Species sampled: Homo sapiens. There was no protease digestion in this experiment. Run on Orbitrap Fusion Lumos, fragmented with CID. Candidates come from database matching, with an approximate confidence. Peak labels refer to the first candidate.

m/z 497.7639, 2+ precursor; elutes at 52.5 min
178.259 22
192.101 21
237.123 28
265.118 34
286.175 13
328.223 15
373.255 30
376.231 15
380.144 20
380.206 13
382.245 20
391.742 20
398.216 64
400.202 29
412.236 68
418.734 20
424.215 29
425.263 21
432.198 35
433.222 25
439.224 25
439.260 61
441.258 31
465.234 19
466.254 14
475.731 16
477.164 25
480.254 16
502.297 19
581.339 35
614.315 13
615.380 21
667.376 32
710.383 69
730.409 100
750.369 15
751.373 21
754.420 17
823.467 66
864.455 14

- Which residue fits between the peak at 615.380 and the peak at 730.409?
  The match is aspartate (D): gap 115.029, residue mass 115.027.

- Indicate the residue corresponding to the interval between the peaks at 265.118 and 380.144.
  gap=115.026; residue=aspartate (D); residue mass=115.027

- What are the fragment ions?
  373.255 (y3+) | 502.297 (y4+) | 615.380 (y5+) | 730.409 (y6+) | 265.118 (b2+) | 380.144 (b3+) | 439.224 (b7++) | 237.123 (a2+)

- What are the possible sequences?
  1. YTDLEVRV: near certain
Probable second peptide in the scan: TAIEAQHLL [z=2] - 286.175 (b3+) | 382.245 (y3+) | 581.339 (y5+) | 614.315 (b6+) | 710.383 (y6+) | 751.373 (b7+) | 823.467 (y7+) | 864.455 (b8+)